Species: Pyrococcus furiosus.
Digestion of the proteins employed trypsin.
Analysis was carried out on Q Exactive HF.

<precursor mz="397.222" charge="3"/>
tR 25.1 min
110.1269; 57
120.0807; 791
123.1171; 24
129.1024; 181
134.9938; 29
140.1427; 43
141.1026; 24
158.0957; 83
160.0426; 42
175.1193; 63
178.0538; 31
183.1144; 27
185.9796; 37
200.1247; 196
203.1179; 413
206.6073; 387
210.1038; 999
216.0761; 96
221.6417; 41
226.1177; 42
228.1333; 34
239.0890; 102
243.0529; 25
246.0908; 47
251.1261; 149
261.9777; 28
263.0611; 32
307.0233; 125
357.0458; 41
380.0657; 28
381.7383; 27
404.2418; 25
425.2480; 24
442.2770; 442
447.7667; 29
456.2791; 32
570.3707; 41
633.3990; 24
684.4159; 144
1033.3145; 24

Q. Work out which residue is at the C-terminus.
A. Arginine, written R.

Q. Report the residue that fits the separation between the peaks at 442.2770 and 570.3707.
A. For a gap of 128.0937, the match is lysine (K), with residue mass 128.0950.

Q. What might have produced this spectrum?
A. {"FMNLNKPAVR": "confident"}

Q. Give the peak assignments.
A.
immonium F 120.0807
y_1 175.1193
y_4++ 221.6417
a_2 251.1261
y_4-NH3 425.2480
y_4 442.2770
y_8-NH3++ 447.7667
y_8++ 456.2791
y_5 570.3707
y_6 684.4159